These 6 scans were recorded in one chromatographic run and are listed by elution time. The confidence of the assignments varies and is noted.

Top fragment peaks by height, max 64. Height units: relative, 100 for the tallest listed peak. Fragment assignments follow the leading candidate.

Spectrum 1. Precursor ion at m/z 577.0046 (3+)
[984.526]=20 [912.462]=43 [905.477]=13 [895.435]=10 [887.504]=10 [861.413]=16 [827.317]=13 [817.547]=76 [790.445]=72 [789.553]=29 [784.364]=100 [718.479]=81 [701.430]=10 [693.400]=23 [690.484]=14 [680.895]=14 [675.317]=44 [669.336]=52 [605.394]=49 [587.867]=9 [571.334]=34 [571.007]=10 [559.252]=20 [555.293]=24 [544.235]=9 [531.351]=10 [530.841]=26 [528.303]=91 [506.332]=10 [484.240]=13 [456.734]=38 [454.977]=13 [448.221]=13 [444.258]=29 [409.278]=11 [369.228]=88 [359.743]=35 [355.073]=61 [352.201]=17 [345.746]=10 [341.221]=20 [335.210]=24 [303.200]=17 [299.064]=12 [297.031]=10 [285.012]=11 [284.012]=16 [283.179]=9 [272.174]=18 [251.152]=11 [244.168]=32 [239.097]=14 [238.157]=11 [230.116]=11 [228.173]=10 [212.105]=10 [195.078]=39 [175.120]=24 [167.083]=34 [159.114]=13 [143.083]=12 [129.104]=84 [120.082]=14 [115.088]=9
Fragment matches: y1 +R at 175.120 | y2 +P at 272.174 | y3 +P at 369.228 | y5 +GE at 555.293 | y6 +N at 669.336 | y7 +D at 784.364 | y8 +K at 912.462 | y8++ at 456.734 | b5 at 605.394 | b5++ at 303.200 | b6 +L at 718.479 | b6++ at 359.743 | b7 +V at 817.547 | b7++ at 409.278 | b9++ +KD at 530.841 | b10++ +N at 587.867 | b12++ +GE at 680.895 | y3-NH3 at 352.201 | y8-NH3 at 895.435 | y8-NH3++ at 448.221 | a6 at 690.484 | a7 at 789.553 | precursor-H2O+++ at 571.007 | precursor-NH3+++ at 571.334 | VK internal at 228.173
Best candidate: HRLVVLVKDNGEPPR
Match probability: 0.98
Modified residues: none
Theoretical neutral mass: 1727.9795 Da
Error: +7.2 ppm
Intensity explained: 49%
Cleavages seen: 9 of 14

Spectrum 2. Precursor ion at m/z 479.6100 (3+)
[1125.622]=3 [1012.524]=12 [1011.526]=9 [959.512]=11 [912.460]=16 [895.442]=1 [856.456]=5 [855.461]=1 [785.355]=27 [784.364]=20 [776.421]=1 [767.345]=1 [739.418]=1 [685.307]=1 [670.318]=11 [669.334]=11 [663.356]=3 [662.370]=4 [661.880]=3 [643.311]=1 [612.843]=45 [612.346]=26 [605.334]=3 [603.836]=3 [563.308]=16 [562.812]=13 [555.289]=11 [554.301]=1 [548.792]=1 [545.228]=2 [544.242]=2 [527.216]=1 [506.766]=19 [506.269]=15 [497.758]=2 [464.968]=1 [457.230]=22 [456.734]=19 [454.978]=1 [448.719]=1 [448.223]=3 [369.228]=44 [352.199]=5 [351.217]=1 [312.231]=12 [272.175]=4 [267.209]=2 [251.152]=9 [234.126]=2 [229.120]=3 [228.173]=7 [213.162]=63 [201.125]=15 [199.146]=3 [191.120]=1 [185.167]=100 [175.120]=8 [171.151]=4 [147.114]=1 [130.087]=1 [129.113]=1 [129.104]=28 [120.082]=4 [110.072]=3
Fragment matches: y1 +R at 175.120 | y2 +P at 272.175 | y3 +P at 369.228 | y5 +GE at 555.289 | y6 +N at 669.334 | y7 +D at 784.364 | y8 +K at 912.460 | y8++ at 456.734 | y9 +V at 1011.526 | y9++ at 506.269 | y10++ +L at 562.812 | y11++ +V at 612.346 | y12++ +V at 661.880 | b2 +LV at 213.162 | b3 +V at 312.231 | y3-H2O at 351.217 | y3-NH3 at 352.199 | y7-NH3 at 767.345 | y8-NH3 at 895.442 | y8-NH3++ at 448.223 | y9-NH3++ at 497.758 | y10-NH3++ at 554.301 | y11-NH3++ at 603.836 | a2 at 185.167 | VV-CO internal at 171.151 | VV internal at 199.146 | VK internal at 228.173 | Imm-R at 129.113 | y11++ iso1 at 612.843 | y9 iso1 at 1012.524
Best candidate: LVVLVKDNGEPPR selected as M+1
Match probability: 0.75
Other possibilities: LVVLVKDN[Deamidated]GEPPR (prob. 0.15)
The 1 Da shift has two readings: isotope or deamidation.

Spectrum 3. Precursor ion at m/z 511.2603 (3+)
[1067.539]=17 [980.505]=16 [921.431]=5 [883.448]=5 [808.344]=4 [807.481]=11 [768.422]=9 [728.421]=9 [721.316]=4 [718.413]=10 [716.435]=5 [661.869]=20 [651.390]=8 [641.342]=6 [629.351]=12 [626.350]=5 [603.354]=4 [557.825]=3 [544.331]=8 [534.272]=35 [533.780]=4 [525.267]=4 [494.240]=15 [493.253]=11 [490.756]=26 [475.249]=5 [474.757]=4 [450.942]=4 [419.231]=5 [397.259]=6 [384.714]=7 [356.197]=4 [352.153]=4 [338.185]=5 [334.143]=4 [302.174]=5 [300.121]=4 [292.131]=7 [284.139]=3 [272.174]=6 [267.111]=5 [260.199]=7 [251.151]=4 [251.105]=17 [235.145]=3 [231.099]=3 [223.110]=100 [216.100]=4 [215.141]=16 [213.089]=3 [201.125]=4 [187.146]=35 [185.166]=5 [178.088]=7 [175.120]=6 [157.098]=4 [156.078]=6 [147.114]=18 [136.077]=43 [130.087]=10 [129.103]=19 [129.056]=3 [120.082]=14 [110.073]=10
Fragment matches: y1 +K at 147.114 | y2 +I at 260.199 | y3 +H at 397.259 | y4 +F at 544.331 | y6 +SH at 768.422 | y6++ at 384.714 | y7 +N[Deamidated] at 883.448 | y8 +P at 980.505 | y8++ at 490.756 | y9 +S at 1067.539 | y9++ at 534.272 | y11++ +TI at 641.342 | b2 +SY at 251.105 | b3 +T at 352.153 | y1-H2O at 129.103 | y1-NH3 at 130.087 | y9-H2O++ at 525.267 | b3-H2O at 334.143 | a2 at 223.110 | TI-CO internal at 187.146 | IS internal at 201.125 | PN[Deamidated] internal at 213.089 | TI internal at 215.141 | HI internal at 251.151 | SPN[Deamidated] internal at 300.121 | TIS internal at 302.174 | PN[Deamidated]SHFH internal at 721.316 | Imm-H at 110.073 | Imm-F at 120.082 | Imm-Y at 136.077
Best candidate: SYTISPN[Deamidated]SHFHIK
Match probability: 0.99
Modified residues: deamidation on N7
Theoretical neutral mass: 1530.7467 Da
Error: +8.1 ppm
Intensity explained: 68%
Cleavages seen: 10 of 12
Protein match: Protocadherin beta-11 (PCDHB11, Q9Y5F2)

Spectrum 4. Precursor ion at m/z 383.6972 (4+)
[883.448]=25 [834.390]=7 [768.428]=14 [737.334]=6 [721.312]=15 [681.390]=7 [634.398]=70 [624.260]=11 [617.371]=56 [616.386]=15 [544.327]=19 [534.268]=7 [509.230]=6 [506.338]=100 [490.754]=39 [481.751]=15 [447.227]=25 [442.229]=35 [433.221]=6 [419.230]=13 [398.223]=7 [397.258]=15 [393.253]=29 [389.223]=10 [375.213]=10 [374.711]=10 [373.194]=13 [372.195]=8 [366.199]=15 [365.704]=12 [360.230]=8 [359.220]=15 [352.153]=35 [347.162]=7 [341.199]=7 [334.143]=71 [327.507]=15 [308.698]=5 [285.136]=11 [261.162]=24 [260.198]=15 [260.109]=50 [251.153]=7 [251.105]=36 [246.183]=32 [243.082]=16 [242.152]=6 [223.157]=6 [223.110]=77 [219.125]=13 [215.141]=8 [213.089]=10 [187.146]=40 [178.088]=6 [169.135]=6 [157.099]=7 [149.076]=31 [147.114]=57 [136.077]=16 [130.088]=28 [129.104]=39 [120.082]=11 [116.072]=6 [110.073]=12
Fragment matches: y1 +K at 147.114 | y2 +I at 260.198 | y3 +H at 397.258 | y4 +F at 544.327 | y5 +H at 681.390 | y5++ at 341.199 | y6 +S at 768.428 | y7 +N[Deamidated] at 883.448 | y7++ at 442.229 | y8++ +P at 490.754 | y8+++ at 327.507 | y9++ +S at 534.268 | b2 +SY at 251.105 | b3 +T at 352.153 | y1-H2O at 129.104 | y1-NH3 at 130.088 | y7-H2O++ at 433.221 | y8-H2O++ at 481.751 | b3-H2O at 334.143 | b4-H2O at 447.227 | a2 at 223.110 | TI-CO internal at 187.146 | PN[Deamidated] internal at 213.089 | TI internal at 215.141 | HI-CO internal at 223.157 | HI internal at 251.153 | HF internal at 285.136 | FHI internal at 398.223 | SHFH internal at 509.230 | PN[Deamidated]SHFH internal at 721.312 | Imm-H at 110.073 | Imm-F at 120.082 | Imm-Y at 136.077
Best candidate: SYTISPN[Deamidated]SHFHIK
Match probability: 0.99
Modified residues: deamidation on N7
Theoretical neutral mass: 1530.7467 Da
Error: +8.5 ppm
Intensity explained: 54%
Cleavages seen: 11 of 12
Protein match: Protocadherin beta-11 (PCDHB11, Q9Y5F2)

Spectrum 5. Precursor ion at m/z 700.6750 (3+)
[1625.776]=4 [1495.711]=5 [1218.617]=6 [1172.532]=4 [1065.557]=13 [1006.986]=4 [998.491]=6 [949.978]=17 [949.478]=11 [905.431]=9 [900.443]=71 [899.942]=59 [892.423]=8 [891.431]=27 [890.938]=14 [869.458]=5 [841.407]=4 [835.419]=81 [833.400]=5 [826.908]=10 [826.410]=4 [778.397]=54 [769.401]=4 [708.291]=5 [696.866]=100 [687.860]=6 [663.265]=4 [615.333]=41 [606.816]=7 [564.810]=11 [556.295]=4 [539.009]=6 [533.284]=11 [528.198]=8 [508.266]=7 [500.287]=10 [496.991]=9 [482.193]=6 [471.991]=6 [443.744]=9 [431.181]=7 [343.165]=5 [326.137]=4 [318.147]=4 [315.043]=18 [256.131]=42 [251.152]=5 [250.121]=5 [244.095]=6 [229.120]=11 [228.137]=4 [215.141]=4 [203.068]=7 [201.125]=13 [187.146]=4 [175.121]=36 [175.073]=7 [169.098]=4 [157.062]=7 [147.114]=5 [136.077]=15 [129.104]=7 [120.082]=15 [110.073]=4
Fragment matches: y1 +R at 175.121 | y4 +PLD at 500.287 | y7++ +TER at 443.744 | y8++ +E at 508.266 | y9++ +L at 564.810 | y10++ +T at 615.333 | y11++ +Y at 696.866 | y12++ +Y at 778.397 | y13++ +N at 835.419 | y7-NH3 at 869.458 | y8-NH3 at 998.491 | y9-NH3++ at 556.295 | y10-NH3++ at 606.816 | y11-H2O++ at 687.860 | y13-H2O++ at 826.410 | y13-NH3++ at 826.908 | TL-CO internal at 187.146 | LD-CO internal at 201.125 | TL internal at 215.141 | LD internal at 229.120 | Imm-Y at 136.077
Best candidate: [Carbamyl]-SSVNNYYTLETERPLDR
Match probability: 0.99
Modified residues: carbamylation on the N-terminus
Theoretical neutral mass: 2098.9920 Da
Error: +5.3 ppm
Intensity explained: 48%
Cleavages seen: 9 of 16
Protein match: Protocadherin beta-12 (PCDHB12, Q9Y5F1)

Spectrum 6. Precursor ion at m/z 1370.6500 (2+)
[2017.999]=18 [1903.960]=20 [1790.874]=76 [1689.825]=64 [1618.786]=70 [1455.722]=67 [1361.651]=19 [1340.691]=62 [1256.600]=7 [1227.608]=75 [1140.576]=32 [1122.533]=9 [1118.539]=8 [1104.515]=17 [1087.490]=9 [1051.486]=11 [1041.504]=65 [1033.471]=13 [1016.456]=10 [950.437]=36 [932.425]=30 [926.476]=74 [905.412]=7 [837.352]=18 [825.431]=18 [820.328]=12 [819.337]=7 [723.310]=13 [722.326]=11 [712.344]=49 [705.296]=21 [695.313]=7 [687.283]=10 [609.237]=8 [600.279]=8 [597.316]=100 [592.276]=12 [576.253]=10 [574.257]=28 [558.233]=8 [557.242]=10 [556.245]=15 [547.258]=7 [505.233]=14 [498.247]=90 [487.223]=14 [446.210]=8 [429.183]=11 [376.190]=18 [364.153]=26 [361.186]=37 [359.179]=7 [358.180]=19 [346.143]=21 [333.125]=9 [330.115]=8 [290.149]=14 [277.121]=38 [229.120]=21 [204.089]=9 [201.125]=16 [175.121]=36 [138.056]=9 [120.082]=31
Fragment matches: y1 +R at 175.121 | y2 +D at 290.149 | y3 +A at 361.186 | y4 +H at 498.247 | y5 +V at 597.316 | y6 +D at 712.344 | y7 +L at 825.431 | y8 +T at 926.476 | y9 +D at 1041.504 | y10 +V at 1140.576 | y11 +S at 1227.608 | y12 +L at 1340.691 | y13 +D at 1455.722 | y14 +Y at 1618.786 | y15 +A at 1689.825 | y16 +T at 1790.874 | y17 +L at 1903.960 | y18 +N at 2017.999 | y20++ +SM at 1118.539 | y22++ +FE at 1256.600 | b2 +EV at 229.120 | b3 +F at 376.190 | b4 +E at 505.233 | b6 +SM at 723.310 | b7 +N at 837.352 | b8 +L at 950.437 | b9 +T at 1051.486 | b10 +A at 1122.533 | y6-NH3 at 695.313 | b3-H2O at 358.180 | b4-H2O at 487.223 | b5-H2O at 574.257 | b6-H2O at 705.296 | b7-H2O at 819.337 | b7-NH3 at 820.328 | b8-H2O at 932.425 | b9-H2O at 1033.471 | b10-H2O at 1104.515 | a2 at 201.125 | precursor-H2O++ at 1361.651 | FE internal at 277.121 | SMN internal at 333.125 | FES-H2O internal at 346.143 | MNL internal at 359.179 | FES internal at 364.153 | SMNL internal at 446.210 | Imm-F at 120.082
Best candidate: EVFESMNLTAYDLSVDTLDVHADR
Match probability: 0.99
Modified residues: none
Theoretical neutral mass: 2739.2698 Da
Error: +5.7 ppm
Intensity explained: 90%
Cleavages seen: 21 of 23
Protein match: AMP deaminase 2 (AMPD2, Q01433)

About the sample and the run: Sampled organism(s): Homo sapiens. The enzyme used for digestion was trypsin. Fragmentation was done with HCD.